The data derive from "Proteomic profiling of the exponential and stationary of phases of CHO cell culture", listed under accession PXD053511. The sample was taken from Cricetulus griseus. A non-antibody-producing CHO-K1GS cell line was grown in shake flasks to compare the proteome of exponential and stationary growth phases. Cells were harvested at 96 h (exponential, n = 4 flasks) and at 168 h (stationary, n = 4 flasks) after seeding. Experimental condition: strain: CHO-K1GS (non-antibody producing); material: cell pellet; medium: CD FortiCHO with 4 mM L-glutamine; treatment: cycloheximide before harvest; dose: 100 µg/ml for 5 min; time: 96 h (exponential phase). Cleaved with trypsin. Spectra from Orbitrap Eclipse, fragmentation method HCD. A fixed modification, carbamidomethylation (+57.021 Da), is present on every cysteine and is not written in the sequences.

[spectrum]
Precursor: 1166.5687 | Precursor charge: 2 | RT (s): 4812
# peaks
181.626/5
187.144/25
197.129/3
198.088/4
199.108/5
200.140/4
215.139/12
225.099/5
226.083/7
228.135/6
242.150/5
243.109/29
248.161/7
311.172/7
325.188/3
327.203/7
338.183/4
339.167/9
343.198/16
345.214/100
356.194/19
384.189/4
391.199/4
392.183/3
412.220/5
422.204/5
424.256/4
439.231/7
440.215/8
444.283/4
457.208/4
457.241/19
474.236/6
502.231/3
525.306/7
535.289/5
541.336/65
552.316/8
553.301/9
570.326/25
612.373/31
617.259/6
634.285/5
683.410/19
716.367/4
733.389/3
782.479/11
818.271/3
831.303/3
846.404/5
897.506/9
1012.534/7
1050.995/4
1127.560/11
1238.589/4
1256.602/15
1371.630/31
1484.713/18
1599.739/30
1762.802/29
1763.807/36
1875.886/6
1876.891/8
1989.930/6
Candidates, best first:
  TIQNLYDLDEDDDVAAPVPTK: 0.99
Modified residues: none | Cleavages seen: 18 of 20 | Taxon: Cricetulus griseus | Observed mass: 2331.123 Da | Order taken from the database: T1-I2, T20-K21
Peaks accounted for:
a2	187.144
b2-H2O	197.129
PT internal	199.108
NL-CO internal	200.140
b2	215.139
NL internal	228.135
IQ internal	242.150
QN internal	243.109
y2	248.161
b3-H2O	325.188
y3-H2O	327.203
b3	343.198
y3	345.214
IQN internal	356.194
NLY internal	391.199
LYD internal	392.183
b4-H2O	439.231
b4-NH3	440.215
y4	444.283
b4	457.241
y5	541.336
b5-H2O	552.316
b5-NH3	553.301
b5	570.326
y6	612.373
y7	683.410
b6-NH3	716.367
b6	733.389
y8	782.479
y9	897.506
y10	1012.534
y19-NH3++	1050.995
y11	1127.560
y12-H2O	1238.589
y12	1256.602
y13	1371.630
y14	1484.713
y15	1599.739
y16	1762.802
y16 iso1	1763.807
y17	1875.886
y17 iso1	1876.891
y18	1989.930